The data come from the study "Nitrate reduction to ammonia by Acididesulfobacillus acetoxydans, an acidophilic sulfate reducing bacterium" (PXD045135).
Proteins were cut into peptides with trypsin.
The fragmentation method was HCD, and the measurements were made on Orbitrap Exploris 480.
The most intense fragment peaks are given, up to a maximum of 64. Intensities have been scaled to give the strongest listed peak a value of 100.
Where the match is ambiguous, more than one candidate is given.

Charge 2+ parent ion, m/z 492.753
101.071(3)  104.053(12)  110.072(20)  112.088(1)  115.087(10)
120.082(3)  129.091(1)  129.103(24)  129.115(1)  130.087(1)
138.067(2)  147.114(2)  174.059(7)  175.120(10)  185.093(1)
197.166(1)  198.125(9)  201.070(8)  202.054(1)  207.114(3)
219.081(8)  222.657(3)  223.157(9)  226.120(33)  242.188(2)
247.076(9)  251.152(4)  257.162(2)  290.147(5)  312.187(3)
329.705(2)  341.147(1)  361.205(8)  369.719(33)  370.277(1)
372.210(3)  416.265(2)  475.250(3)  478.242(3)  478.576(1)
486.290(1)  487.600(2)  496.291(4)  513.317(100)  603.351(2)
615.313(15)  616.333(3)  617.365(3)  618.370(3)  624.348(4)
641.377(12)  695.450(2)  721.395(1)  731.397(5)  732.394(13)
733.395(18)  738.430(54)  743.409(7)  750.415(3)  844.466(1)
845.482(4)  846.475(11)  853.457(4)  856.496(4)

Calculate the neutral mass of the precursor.
M = (m/z − 1.00728) × 2 = 983.491 Da.

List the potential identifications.
MDPQPQIR (99%)

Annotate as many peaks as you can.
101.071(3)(Imm-Q)  104.053(12)(Imm-M)  110.072(20)(unknown)  112.088(1)(Imm-R-17)  115.087(10)(unknown)
120.082(3)(unknown)  129.091(1)(unknown)  129.103(24)(unknown)  129.115(1)(Imm-R)  130.087(1)(unknown)
138.067(2)(unknown)  147.114(2)(unknown)  174.059(7)(unknown)  175.120(10)(y1)  185.093(1)(unknown)
197.166(1)(unknown)  198.125(9)(PQ-28 internal)  201.070(8)(unknown)  202.054(1)(unknown)  207.114(3)(unknown)
219.081(8)(a2)  222.657(3)(unknown)  223.157(9)(unknown)  226.120(33)(PQ internal)  242.188(2)(unknown)
247.076(9)(b2)  251.152(4)(unknown)  257.162(2)(y4^2)  290.147(5)(unknown)  312.187(3)(unknown)
329.705(2)(unknown)  341.147(1)(DPQ internal)  361.205(8)(y6-17^2)  369.719(33)(y6^2)  370.277(1)(unknown)
372.210(3)(unknown)  416.265(2)(y3)  475.250(3)(unknown)  478.242(3)(unknown)  478.576(1)(unknown)
486.290(1)(unknown)  487.600(2)(unknown)  496.291(4)(y4-17)  513.317(100)(y4)  603.351(2)(unknown)
615.313(15)(unknown)  616.333(3)(unknown)  617.365(3)(unknown)  618.370(3)(unknown)  624.348(4)(y5-17)
641.377(12)(y5)  695.450(2)(unknown)  721.395(1)(unknown)  731.397(5)(unknown)  732.394(13)(unknown)
733.395(18)(unknown)  738.430(54)(y6)  743.409(7)(unknown)  750.415(3)(unknown)  844.466(1)(unknown)
845.482(4)(unknown)  846.475(11)(unknown)  853.457(4)(y7)  856.496(4)(unknown)

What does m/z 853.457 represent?
Ion: y7. m/z: 853.457. Corresponds to the last 7 residues (DPQPQIR), charge 1+.

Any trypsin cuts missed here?
None.